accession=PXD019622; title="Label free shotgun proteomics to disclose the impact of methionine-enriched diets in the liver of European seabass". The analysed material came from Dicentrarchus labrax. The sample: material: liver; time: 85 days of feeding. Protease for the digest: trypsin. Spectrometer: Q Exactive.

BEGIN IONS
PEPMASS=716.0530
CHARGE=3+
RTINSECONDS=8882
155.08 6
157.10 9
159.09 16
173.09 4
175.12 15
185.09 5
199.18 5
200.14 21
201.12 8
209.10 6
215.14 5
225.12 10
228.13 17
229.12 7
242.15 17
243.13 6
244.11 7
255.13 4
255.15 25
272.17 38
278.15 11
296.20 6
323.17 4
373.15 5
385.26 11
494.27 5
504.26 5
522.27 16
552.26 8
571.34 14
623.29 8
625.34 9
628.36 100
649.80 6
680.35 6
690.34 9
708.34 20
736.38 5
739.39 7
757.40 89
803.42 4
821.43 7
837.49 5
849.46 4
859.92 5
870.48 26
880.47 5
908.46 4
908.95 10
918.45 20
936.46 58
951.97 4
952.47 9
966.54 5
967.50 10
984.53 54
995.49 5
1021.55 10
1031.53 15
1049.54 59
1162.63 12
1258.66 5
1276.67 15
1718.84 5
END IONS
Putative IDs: {"EAIAHWLDLINIEGWIPR": "high"}
Calculated monoisotopic mass: 2145.1371 Da
Precursor mass error: +0.0 ppm
Share of listed intensity explained: 84%
Peak assignments:
mz,ion
159.09,imm W
173.09,a2
175.12,y1
200.14,int. IN-CO
201.12,int. LD-CO
209.10,int. AH
215.14,int. IE-CO
225.12,int. IE-H2O
228.13,int. IN
229.12,int. LD
243.13,int. IE
244.11,int. GW
255.15,y2-NH3
272.17,y2
373.15,int. EGW
385.26,y3
494.27,a5
504.26,b5-H2O
522.27,b5
552.26,int. HWLD
571.34,y4
628.36,y5
680.35,a6
690.34,b6-H2O
708.34,b6
739.39,y6-H2O
757.40,y6
803.42,b7-H2O
821.43,b7
870.48,y7
908.46,a8
918.45,b8-H2O
936.46,b8
967.50,y8-NH3
984.53,y8
1021.55,a9
1031.53,b9-H2O
1049.54,b9
1162.63,b10
1258.66,b11-H2O
1276.67,b11